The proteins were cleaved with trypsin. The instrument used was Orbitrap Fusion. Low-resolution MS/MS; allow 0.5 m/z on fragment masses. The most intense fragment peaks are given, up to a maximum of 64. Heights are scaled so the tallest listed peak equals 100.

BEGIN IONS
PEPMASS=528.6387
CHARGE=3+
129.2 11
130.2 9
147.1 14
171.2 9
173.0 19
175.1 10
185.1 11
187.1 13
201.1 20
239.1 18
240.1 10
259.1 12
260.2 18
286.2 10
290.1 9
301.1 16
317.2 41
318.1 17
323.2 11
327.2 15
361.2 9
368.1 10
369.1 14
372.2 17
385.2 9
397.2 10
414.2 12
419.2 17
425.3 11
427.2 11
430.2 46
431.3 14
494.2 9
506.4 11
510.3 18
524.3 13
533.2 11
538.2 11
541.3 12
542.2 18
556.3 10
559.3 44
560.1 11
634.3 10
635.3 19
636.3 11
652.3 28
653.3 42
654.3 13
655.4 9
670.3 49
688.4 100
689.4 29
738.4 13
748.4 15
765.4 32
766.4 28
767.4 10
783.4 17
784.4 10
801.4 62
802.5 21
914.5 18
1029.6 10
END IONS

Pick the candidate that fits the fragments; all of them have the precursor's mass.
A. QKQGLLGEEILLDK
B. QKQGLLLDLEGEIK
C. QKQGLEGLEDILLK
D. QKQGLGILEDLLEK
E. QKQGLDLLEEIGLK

The answer is E.

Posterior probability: 99%
Annotated peaks:
* 129.2 = b2²⁺
* 147.1 = y1
* 239.1 = b2-H2O
* 260.2 = y2
* 317.2 = y3
* 368.1 = b3-NH3
* 385.2 = b3
* 414.2 = a4
* 430.2 = y4
* 431.3 = y4 isotope
* 538.2 = b5-NH3
* 559.3 = y5
* 634.3 = b11²⁺
* 652.3 = b6-H2O
* 653.3 = b6-NH3
* 654.3 = b6-NH3 isotope
* 670.3 = b6
* 688.4 = y6
* 689.4 = y6 isotope
* 765.4 = b7-H2O
* 783.4 = b7
* 784.4 = b7 isotope
* 801.4 = y7
* 802.5 = y7 isotope
* 914.5 = y8
* 1029.6 = y9